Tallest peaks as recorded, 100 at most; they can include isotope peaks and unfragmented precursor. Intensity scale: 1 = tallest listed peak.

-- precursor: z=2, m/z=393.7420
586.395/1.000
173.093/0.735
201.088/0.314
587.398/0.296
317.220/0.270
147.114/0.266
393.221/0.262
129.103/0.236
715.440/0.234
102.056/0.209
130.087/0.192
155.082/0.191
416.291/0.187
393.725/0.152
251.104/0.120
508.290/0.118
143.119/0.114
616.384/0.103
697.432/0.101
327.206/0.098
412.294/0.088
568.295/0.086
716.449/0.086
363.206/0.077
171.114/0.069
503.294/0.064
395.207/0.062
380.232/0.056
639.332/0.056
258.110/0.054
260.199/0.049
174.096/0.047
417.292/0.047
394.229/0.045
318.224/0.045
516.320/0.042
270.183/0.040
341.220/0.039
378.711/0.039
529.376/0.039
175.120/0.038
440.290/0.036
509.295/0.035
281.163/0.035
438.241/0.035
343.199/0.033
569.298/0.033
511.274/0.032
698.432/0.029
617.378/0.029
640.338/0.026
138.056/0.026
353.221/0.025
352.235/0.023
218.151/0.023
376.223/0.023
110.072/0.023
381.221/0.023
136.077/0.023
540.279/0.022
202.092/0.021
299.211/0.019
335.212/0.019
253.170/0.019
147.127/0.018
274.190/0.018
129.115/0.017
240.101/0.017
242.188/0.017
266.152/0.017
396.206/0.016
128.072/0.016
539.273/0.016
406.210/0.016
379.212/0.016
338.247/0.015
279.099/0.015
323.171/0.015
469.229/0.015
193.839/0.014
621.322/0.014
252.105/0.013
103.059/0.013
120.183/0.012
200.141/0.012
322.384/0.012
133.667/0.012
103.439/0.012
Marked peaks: 147.114 [y1], 260.199 [y2], 317.220 [y3], 416.291 [y4], 529.376 [y5], 586.395 [y6], 715.440 [y7], 201.088 [b2], 258.110 [b3], 129.103 [y1-H2O], 130.087 [y1-NH3], 242.188 [y2-H2O], 299.211 [y3-H2O], 697.432 [y7-H2O], 240.101 [b3-H2O], 173.093 [a2], 143.119 [internal-GL-CO], 171.114 [internal-GL], 270.183 [internal-GLV], 327.206 [internal-GLVG], 102.056 [imm E], 103.059 [imm E isotope], 174.096 [a2 isotope], 202.092 [b2 isotope], 318.224 [y3 isotope], 417.292 [y4 isotope], 587.398 [y6 isotope], 698.432 [y7-H2O isotope], 716.449 [y7 isotope]
Proposed sequence: AEGLVGLK, probability 99%
Chemical formula: C35H63N9O11
Calculated mass: 785.4647 Da
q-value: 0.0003
Protein: ATP phosphoribosyltransferase (hisG, A0A4P6HH31)
Position in protein: 219-226
Measured neutral mass: 785.469 Da

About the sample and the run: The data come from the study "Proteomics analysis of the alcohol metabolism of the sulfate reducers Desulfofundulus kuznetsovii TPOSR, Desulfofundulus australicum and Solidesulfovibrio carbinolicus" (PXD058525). The sample: material: cells; genotype: wild type; treatment: electron donor: methanol; dose: 20 mM; medium: sulfate basal medium with cobalt and vitamin B12; time: mid-exponential phase. Enzyme: trypsin. Peptides were fragmented with HCD and the spectra were recorded on Orbitrap Exploris 480.